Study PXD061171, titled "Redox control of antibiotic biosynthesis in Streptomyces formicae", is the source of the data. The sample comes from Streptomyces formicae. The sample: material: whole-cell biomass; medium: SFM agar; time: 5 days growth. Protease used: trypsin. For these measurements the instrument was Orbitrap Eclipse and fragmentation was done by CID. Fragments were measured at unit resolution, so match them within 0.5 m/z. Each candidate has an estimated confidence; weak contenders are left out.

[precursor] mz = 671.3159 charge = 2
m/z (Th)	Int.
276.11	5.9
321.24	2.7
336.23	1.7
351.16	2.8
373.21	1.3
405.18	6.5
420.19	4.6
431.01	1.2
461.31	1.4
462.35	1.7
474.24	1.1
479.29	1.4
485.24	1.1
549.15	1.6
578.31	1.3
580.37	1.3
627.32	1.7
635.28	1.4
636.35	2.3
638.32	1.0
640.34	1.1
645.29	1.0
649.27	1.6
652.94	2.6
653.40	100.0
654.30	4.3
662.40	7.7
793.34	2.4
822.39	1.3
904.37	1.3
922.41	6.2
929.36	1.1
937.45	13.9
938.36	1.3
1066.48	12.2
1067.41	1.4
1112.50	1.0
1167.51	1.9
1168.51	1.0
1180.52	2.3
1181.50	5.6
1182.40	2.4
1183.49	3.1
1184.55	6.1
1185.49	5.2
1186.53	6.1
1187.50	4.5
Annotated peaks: 276.11 = y2 | 405.18 = y3 | 793.34 = y6 | 922.41 = y7 | 420.19 = b1 | 636.35 = b3 | 822.39 = b4 | 937.45 = b5 | 1066.48 = b6 | 1167.51 = b7 | 662.40 = parent-H2O++ | 938.36 = b5 13C | 1067.41 = b6 13C | 1168.51 = b7 13C
Best hit: [TMTpro]-DESWDETR (confident, 99%)
PTMs: a TMTpro tag on the N-terminus
Formula: C50[13C]7H85N13[15N]2O22
Calculated mass: 1340.6169 Da
Precursor error: +0.2 ppm
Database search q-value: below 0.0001
Species: Streptomyces formicae